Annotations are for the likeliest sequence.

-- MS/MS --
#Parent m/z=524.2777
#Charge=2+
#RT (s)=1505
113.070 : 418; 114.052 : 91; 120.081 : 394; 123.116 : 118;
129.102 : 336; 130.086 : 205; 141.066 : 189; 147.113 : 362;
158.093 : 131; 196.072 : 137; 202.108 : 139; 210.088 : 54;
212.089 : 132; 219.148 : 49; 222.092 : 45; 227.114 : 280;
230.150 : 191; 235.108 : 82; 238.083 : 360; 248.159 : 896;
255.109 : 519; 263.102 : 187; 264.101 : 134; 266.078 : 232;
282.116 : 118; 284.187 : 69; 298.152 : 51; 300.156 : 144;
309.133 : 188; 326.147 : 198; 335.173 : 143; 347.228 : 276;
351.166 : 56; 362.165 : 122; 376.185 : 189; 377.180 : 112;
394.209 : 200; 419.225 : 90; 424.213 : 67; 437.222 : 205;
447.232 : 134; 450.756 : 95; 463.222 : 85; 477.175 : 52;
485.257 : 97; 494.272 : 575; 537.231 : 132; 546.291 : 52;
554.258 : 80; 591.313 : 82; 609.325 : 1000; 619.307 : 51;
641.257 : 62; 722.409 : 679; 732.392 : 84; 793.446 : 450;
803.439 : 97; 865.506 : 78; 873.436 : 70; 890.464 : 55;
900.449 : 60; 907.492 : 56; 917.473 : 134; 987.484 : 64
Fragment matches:
y1: 147.113
y2: 248.159
y3: 347.228
y5: 609.325
y6: 722.409
y7: 793.446
y8: 907.492
b1: 141.066
b2: 255.109
b3: 326.147
b5: 554.258
y1-H2O: 129.102
y1-NH3: 130.086
y2-H2O: 230.150
y5-H2O: 591.313
y8-NH3: 890.464
b2-NH3: 238.083
b5-NH3: 537.231
a1: 113.070
a2: 227.114
a3: 298.152
internal DF-CO: 235.108
internal DF: 263.102
internal ALD: 300.156
internal LDF: 376.185
internal DFVT: 463.222
immonium F: 120.081
Best candidate: (+26)-NNALDFVTK (probable, 85%)
Mods: an acetaldehyde adduct on the N-terminus
Monoisotopic mass: 1046.5397 Da
Precursor mass error: +1.1 ppm
Matched intensity: 65%
Bond coverage: 8 of 8
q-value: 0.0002
Source protein: Apolipoprotein B-100 (APOB, P04114)
Species: Homo sapiens
Observed mass: 1046.541 Da
Residues whose order the peaks leave open: none

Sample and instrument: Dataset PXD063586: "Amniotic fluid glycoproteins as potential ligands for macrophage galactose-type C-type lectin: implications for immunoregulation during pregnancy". Sample organism: Homo sapiens. Recorded for this sample: material: amniotic fluid. Proteolysis: trypsin. For these measurements the instrument was Orbitrap Exploris 480.